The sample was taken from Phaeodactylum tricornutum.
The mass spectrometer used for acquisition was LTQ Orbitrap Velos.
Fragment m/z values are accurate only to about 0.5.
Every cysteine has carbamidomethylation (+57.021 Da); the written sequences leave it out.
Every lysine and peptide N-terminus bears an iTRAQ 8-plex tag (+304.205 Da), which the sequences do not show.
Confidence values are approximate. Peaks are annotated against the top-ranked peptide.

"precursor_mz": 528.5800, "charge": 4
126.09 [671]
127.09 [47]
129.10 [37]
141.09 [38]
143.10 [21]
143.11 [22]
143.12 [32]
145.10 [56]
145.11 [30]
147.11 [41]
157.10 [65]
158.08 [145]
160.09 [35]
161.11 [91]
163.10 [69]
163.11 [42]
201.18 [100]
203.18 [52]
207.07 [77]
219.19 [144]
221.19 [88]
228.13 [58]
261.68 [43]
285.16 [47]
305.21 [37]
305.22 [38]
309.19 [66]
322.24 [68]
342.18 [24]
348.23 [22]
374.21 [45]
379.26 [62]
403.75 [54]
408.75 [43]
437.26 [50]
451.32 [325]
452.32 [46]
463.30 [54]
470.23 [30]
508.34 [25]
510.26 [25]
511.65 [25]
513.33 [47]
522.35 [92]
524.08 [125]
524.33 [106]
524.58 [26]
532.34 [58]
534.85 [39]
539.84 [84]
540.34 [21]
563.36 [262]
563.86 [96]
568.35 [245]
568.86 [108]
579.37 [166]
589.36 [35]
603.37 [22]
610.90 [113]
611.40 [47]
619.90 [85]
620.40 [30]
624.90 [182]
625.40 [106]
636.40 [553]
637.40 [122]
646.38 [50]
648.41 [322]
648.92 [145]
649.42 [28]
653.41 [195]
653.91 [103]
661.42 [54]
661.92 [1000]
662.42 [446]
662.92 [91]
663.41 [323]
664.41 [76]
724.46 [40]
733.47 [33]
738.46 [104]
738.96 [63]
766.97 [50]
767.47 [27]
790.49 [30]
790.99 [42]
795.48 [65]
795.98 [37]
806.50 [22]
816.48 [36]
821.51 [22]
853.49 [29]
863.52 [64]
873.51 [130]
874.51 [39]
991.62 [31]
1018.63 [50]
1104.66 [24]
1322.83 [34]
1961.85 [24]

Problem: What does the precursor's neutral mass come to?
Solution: 2110.291 Da, the result of (m/z minus 1.00728) times 4.

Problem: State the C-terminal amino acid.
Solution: K (lysine).

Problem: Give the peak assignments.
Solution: 451.32 is y1+, 452.32 is y1+ isotope, 524.08 is p-H2O++++, 563.36 is y4++, 579.37 is y2+, 636.40 is b3+, 637.40 is b3+ isotope, 653.41 is y5++, 661.92 is b7-H3PO4++, 738.46 is y7++, 766.97 is b8++, 806.50 is b5+

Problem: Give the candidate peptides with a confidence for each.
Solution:
- LAFAVT[+79.9663]KLQK (98%)